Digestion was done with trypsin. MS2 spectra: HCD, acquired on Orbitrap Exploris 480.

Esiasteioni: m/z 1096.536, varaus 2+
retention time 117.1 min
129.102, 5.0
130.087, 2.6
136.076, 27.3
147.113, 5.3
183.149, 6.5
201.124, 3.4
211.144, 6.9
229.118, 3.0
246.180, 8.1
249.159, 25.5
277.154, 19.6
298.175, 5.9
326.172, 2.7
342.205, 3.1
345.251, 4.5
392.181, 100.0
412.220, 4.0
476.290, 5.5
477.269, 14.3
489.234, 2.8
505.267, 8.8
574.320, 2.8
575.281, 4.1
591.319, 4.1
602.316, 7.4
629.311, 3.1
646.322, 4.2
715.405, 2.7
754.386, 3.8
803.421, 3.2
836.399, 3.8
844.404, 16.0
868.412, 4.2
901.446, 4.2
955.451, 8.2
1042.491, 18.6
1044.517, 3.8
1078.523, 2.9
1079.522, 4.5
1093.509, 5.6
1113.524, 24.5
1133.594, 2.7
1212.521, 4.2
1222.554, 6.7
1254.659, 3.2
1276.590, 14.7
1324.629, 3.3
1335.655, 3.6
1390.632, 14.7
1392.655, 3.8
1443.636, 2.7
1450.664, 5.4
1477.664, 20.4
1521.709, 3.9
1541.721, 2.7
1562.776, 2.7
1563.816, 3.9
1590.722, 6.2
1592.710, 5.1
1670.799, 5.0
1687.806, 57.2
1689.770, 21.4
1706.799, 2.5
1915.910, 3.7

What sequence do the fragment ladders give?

Precursor at m/z 1096.536 and 2+, hence neutral mass 2191.057 Da.

y series, C-terminal residue first, counted from water plus a proton (19.018):
y1 147.113: +128.095 = K
y2 246.180: +99.067 = V
y3 345.251: +99.071 = V
y4 476.290: +131.039 = M
y5 591.319: +115.029 = D
y6 754.386: +163.067 = Y
y7 868.412: +114.026 = N
y8 955.451: +87.039 = S
y9 1042.491: +87.040 = S
y10 1113.524: +71.033 = A
y11 1276.590: +163.066 = Y
y12 1390.632: +114.042 = N
y13 1477.664: +87.032 = S
y15 1687.806: +210.142 = a gap consistent with L/I + P
y17 1915.910: +228.104 = a gap consistent with D + L/I, or E + V, or M + P, or N + N
What is left from the last y ion to MH+: 276.15 = a gap consistent with L/I + Y

From a start of one proton (1.007), the b ions read from the N-terminal end:
b2 277.154: +276.147 = a gap consistent with L/I + Y
b3 392.181: +115.027 = D
b4 505.267: +113.086 = L/I
b5 602.316: +97.049 = P
b6 715.405: +113.089 = L/I
b? 1324.629: +609.224 = a gap, not read here

Putting the steps together: [gap 276.147]DLPLSNYASSNYDMVVK. This is not a full sequence. I and L are not distinguished.

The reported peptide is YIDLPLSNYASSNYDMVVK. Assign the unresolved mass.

The gap of 276.147 is YI, calculated 276.147.
Total: 2191.051 Da calculated, 2191.057 Da from the precursor.

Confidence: 0.99
Labelled peaks:
129.102: y1-H2O+
130.087: y1-NH3+
136.076: immonium Y
147.113: y1+
183.149: int LP-CO
201.124: int LS
211.144: int LP
229.118: int ID
246.180: y2+
249.159: a2+
277.154: b2+
298.175: int PLS
326.172: int DLP
342.205: int IDL
345.251: y3+
392.181: b3+
412.220: int PLSN
476.290: y4+
477.269: a4+
505.267: b4+
574.320: a5+
575.281: int PLSNY
591.319: y5+
602.316: b5+
646.322: int PLSNYA
715.405: b6+
754.386: y6+
844.404: y15++
868.412: y7+
955.451: y8+
1042.491: y9+
1079.522: b9+
1113.524: y10+
1276.590: y11+
1324.629: b12+
1390.632: y12+
1477.664: y13+
1590.722: y14+
1670.799: y15-NH3+
1687.806: y15+
1915.910: y17+
Probably mixed in: MKDLNAADIEGAMAMIEGSAR, 2+, precursor 1097.51. Ions: y11+ 1093.509, y12+ 1222.554, y14+ 1450.664, y15+ 1521.709